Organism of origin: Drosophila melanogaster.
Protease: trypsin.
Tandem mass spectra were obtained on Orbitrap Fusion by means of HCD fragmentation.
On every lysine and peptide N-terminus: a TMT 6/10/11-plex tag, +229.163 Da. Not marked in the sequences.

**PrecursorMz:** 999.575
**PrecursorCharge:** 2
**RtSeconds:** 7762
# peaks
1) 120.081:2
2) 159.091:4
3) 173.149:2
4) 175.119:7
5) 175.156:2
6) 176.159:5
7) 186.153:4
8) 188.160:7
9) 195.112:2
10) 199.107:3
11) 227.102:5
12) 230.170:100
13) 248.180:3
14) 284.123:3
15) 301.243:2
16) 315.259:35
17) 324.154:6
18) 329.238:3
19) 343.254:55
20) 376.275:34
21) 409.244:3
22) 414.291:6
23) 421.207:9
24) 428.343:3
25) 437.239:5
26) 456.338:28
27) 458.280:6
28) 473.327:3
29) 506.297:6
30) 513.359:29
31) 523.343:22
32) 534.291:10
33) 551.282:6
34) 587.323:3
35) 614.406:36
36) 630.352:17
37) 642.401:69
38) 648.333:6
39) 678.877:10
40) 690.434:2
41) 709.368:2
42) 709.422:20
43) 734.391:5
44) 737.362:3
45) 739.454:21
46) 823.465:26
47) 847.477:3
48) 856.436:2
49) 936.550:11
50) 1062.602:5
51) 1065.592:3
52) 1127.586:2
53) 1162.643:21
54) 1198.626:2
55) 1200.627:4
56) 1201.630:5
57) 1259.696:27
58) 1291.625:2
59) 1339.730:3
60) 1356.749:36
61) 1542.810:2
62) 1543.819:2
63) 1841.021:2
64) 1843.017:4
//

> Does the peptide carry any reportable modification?
None.

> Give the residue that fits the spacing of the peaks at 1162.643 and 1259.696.
The gap amounts to 97.053; the matching residue is proline (P) at residue mass 97.053.

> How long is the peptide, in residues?
Residue count: 13.

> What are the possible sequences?
#1 ILGEPPPEINWFK - very strong

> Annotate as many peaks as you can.
120.081 → imm F
159.091 → imm W
195.112 → int(PP)
199.107 → int(EP-CO)
227.102 → int(EP)
230.170 → whole tag
284.123 → int(GEP)
315.259 → a1
324.154 → int(EPP)
343.254 → b1
376.275 → y1
421.207 → int(EPPP)
428.343 → a2
437.239 → int(PPEI)
456.338 → b2
513.359 → b3
523.343 → y2
534.291 → int(PPPEI)
551.282 → int(PPEIN)
614.406 → a4
630.352 → y8++
642.401 → b4
648.333 → int(PPPEIN)
678.877 → y9++
709.422 → y3
734.391 → y10-H2O++
737.362 → int(PPEINW)
739.454 → b5
823.465 → y4
936.550 → y5
1062.602 → b8
1065.592 → y6
1162.643 → y7
1259.696 → y8
1339.730 → y9-NH3
1356.749 → y9
1542.810 → y11
1543.819 → y11 isotope

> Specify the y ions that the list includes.
y1, y2, y3, y4, y5, y6, y7, y8, y9 and y11.